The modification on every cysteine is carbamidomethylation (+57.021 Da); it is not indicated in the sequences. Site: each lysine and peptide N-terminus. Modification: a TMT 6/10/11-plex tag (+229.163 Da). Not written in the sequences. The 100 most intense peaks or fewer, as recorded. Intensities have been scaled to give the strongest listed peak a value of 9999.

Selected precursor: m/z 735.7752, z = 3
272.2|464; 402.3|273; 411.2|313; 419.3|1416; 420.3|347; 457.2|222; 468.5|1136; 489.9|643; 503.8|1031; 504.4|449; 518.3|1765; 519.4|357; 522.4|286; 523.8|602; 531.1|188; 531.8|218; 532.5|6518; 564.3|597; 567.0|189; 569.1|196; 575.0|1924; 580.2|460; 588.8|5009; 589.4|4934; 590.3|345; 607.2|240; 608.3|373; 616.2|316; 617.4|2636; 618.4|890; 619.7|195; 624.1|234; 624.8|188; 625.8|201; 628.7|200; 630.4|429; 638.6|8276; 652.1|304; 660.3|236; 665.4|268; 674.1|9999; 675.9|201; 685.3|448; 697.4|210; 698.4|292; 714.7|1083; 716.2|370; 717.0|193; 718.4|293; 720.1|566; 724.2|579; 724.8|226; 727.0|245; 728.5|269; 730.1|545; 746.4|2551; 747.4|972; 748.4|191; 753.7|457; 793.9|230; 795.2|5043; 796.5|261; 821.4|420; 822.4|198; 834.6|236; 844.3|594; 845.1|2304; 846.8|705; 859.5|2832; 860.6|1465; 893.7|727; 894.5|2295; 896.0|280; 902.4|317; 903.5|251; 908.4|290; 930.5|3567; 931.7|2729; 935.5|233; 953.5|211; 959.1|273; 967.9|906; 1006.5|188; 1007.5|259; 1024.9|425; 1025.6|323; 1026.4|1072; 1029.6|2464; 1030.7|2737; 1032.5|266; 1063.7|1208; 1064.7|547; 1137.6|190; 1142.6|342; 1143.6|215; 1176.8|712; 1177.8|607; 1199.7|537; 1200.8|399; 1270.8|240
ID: ARPAPVNAGIVALEVVFPR
How sure: 0.99
Chemical formula: C99[13C]4H170N27[15N]O25
Calculated monoisotopic mass: 2204.2996 Da
Cleavages seen: 12 of 18
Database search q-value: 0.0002
From protein: Narbonolide/10-deoxymethynolide synthase PikA1 (PAPYR_8948, A0ABQ8U9J5)
Organism: Paratrimastix pyriformis
Neutral mass: 2204.304 Da
Order not shown by the fragments: A1-R2, P3-N7, P18-R19
Fragment ions: 674.1 b12++, 638.6 b11++, 532.5 b9++, 795.2 b14++, 588.8 b10++, 930.5 y8, 859.5 y7, 931.7 y8 iso1, 617.4 y5, 746.4 y6, 1029.6 y9, 894.5 b16++, 518.3 y4, 860.6 y7 iso1, 419.3 y3, 1063.7 b9, 468.5 b7++, 503.8 b8++, 747.4 y6 iso1, 967.9 b17++, 618.4 y5 iso1, 1176.8 b10, 1177.8 b10 iso1, 1064.7 b9 iso1, 1199.7 y11, 272.2 y2, 1200.8 y11 iso1, 608.3 b4-NH3, 519.4 y4 iso1, 420.3 y3 iso1, 1270.8 y12, 935.5 b7, 457.2 b2

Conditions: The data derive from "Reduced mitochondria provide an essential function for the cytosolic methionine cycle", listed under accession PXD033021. Derived from Paratrimastix pyriformis. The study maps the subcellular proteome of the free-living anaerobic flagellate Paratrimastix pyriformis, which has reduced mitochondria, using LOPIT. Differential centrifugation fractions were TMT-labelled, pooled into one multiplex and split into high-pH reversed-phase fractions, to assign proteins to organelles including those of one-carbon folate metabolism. Cleaved with trypsin. MS/MS on Orbitrap Fusion, fragmentation by CID. Fragments were measured at unit resolution, so match them within 0.5 m/z.